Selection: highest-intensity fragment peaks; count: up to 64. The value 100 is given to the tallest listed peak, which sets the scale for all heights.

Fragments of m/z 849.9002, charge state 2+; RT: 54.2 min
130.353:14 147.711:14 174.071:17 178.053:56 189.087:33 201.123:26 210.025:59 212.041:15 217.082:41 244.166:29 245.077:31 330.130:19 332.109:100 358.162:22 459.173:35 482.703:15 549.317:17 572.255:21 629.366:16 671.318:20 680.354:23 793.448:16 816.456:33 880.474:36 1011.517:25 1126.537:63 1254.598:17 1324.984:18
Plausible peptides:
1. SEDLQDMSLMTLSTK | 0.99
Elemental formula: C69H119N17O28S2; Monoisotopic mass: 1697.7852 Da; Precursor mass error: +0.4 ppm; Intensity explained: 51%; Cleavages seen: 9 of 14; Cleavage: one end was not made by the enzyme; Stretches of unproven order: S1-E2, T11-K15
Marked peaks: 332.109 b3; 1126.537 y10; 217.082 b2; 880.474 y8; 189.087 a2; 245.077 internal ED; 201.123 internal SL; 1011.517 y9; 680.354 y6; 549.317 y5; 1254.598 y11; 793.448 y7

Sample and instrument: The sample was digested using trypsin. MS instrument: Q Exactive | fragmentation: HCD.